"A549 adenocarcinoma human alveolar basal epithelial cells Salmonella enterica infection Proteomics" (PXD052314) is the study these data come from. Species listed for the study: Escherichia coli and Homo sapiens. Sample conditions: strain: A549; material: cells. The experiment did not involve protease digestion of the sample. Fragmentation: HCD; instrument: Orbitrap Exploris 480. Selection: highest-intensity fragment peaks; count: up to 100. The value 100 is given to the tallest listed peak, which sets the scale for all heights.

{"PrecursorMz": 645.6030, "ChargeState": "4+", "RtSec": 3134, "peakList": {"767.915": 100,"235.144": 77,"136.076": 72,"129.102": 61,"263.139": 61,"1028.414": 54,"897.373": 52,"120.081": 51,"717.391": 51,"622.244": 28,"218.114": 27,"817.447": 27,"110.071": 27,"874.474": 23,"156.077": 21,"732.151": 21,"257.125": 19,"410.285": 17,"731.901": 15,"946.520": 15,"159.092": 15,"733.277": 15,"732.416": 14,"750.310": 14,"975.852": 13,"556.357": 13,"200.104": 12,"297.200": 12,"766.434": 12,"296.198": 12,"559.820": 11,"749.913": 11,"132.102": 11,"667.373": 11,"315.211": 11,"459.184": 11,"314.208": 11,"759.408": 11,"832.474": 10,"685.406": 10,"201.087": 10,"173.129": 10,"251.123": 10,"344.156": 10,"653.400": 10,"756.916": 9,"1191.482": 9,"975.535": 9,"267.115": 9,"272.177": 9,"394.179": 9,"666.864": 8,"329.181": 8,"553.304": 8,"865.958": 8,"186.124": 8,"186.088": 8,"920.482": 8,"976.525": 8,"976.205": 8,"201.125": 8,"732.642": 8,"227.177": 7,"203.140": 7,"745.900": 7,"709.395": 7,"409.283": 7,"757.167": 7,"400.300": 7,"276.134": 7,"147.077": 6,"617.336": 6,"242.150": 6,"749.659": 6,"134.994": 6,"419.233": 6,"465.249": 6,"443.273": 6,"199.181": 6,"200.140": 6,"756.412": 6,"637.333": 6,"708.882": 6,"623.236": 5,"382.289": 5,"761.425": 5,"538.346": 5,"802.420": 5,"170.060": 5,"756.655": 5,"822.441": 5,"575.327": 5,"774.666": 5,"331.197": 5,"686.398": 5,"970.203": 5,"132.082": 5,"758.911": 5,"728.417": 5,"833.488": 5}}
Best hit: WLKGVTFNVTTVDTKRRTETVQ, highly likely, 90%
Elemental formula: C114H187N33O35 | Monoisotopic mass: 2578.3867 Da | Precursor mass error: -1.5 ppm | Intensity explained: 26% | Source protein: Chloride intracellular channel protein 1 (CLIC1, O00299) | Residues: 35-56 | Taxon: Homo sapiens | Neutral mass: 2578.383 Da
Assignments: 767.915 is y13^2+; 120.081 is F immonium; 717.391 is y12^2+; 817.447 is y14^2+; 874.474 is y15^2+; 946.520 is b8; 159.092 is W immonium; 559.820 is y9^2+; 759.408 is y13-17^2+; 832.474 is b7; 685.406 is b6; 272.177 is a2; 666.864 is y11^2+; 329.181 is y3-18; 865.958 is y15-17^2+; 147.077 is y1; 617.336 is y10^2+; 465.249 is b8-17^2+; 708.882 is y12-17^2+; 758.911 is y13-18^2+
Likely also present: VYMFQYDSTH [z=2] - 156.077 is y1; 257.125 is y2; 263.139 is b2; 344.156 is y3; 394.179 is b3; 459.184 is y4; 622.244 is y5; 750.310 is y6; 897.373 is y7; 1028.414 is y8; 1191.482 is y9